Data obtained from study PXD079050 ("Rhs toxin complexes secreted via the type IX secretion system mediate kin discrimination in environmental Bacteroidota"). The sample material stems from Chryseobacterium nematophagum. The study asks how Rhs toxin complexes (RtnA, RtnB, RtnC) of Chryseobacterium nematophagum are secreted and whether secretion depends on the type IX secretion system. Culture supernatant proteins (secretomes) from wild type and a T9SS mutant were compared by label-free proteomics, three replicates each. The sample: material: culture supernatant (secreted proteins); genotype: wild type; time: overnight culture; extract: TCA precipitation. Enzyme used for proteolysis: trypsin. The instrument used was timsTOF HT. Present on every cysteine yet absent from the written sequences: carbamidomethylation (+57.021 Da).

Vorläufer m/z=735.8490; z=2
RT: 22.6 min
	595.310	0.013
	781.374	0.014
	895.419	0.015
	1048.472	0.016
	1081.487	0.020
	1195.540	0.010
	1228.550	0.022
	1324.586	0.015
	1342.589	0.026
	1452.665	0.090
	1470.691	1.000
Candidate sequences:
#1 KNFGENGEATFEK - highly likely
Elemental formula: C64H95N17O23
Cleavages seen: 9 of 12
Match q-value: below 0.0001
Protein: DUF3276 family protein (D1631_17570, A0A3M7TJG7)
Taxon: Chryseobacterium nematophagum
Order not shown by the fragments: G4-E5, G7-E8, A9-T10
Peak identities: 1470.691 [precursor], 1342.589 [y12], 1228.550 [y11], 1081.487 [y10], 1048.472 [b10], 1324.586 [b12], 895.419 [y8], 781.374 [y7], 595.310 [y5], 1195.540 [b11]